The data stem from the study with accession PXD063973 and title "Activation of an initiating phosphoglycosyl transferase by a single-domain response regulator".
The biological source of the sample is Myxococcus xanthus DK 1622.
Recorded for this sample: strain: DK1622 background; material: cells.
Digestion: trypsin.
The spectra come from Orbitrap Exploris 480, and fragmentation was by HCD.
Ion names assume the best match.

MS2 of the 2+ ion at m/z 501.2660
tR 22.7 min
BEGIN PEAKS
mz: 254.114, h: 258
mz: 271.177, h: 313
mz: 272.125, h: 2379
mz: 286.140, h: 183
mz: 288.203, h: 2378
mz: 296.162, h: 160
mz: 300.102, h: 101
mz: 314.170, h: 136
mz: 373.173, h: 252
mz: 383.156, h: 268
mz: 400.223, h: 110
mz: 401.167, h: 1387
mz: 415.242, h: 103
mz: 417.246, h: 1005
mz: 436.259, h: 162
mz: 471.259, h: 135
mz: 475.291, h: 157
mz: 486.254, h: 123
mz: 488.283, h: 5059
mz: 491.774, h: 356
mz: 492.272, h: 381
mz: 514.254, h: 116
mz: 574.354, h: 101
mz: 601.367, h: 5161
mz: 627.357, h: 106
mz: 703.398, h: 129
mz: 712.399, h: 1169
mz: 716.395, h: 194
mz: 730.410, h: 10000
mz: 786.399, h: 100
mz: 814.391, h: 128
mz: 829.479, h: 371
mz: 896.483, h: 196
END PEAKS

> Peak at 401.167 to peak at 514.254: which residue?
For a gap of 113.087, the match is leucine or isoleucine (L/I), with residue mass 113.084.

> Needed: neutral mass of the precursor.
From (m/z − 1.00728) × 2 we get 1000.517 Da.

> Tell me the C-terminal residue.
R, that is, arginine.

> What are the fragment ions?
288.203 -> y2 +LR; 417.246 -> y3 +E; 488.283 -> y4 +A; 601.367 -> y5 +I; 730.410 -> y6 +E; 829.479 -> y7 +V; 415.242 -> y7++; 272.125 -> b3 +N(deam)GV; 401.167 -> b4 +E; 514.254 -> b5 +I; 271.177 -> y2-NH3; 400.223 -> y3-NH3; 471.259 -> y4-NH3; 712.399 -> y6-H2O; 254.114 -> b3-H2O; 383.156 -> b4-H2O; 373.173 -> a4; 486.254 -> a5; 286.140 -> internal GVE; 296.162 -> internal EIA-H2O; 314.170 -> internal EIA

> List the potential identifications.
N(deam)GVEIAELR 0.99

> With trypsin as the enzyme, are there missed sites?
None present.